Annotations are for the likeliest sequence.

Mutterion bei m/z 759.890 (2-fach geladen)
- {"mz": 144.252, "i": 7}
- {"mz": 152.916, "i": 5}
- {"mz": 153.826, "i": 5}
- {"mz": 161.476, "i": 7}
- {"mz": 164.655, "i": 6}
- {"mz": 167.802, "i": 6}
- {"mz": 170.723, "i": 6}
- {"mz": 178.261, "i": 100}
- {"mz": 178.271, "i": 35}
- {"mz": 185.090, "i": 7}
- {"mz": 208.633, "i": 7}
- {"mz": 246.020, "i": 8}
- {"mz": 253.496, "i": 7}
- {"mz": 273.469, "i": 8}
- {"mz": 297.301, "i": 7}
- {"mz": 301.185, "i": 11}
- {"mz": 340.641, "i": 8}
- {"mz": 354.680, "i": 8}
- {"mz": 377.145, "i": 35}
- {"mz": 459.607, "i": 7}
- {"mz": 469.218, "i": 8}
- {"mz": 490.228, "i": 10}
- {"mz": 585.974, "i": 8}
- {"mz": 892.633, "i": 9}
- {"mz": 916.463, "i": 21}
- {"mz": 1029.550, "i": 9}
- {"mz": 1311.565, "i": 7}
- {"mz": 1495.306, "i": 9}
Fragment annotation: 916.463 = y7, 1029.550 = y8 +I, 377.145 = b3 +M[+15.9949]TQ, 490.228 = b4 +L, 185.090 = b2-CH4SO
First choice: M[+15.9949]TQLILKHM[+15.9949]ESR (90%)
Modified residues: oxidation on M1 and oxidation on M9 | Calculated mass: 1517.7694 Da | Explained intensity: 22% | From protein: 17beta-estradiol 17-dehydrogenase (HSD17B3, A0A096P266) | Precursor neutral mass: 1517.765 Da | Order not shown by the fragments: M1-Q3, L6-R12

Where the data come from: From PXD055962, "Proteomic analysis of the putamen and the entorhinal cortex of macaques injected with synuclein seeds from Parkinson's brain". The sample: organism: Papio (baboon). The digest was prepared with trypsin. MS/MS on Orbitrap Fusion Lumos, fragmentation by HCD.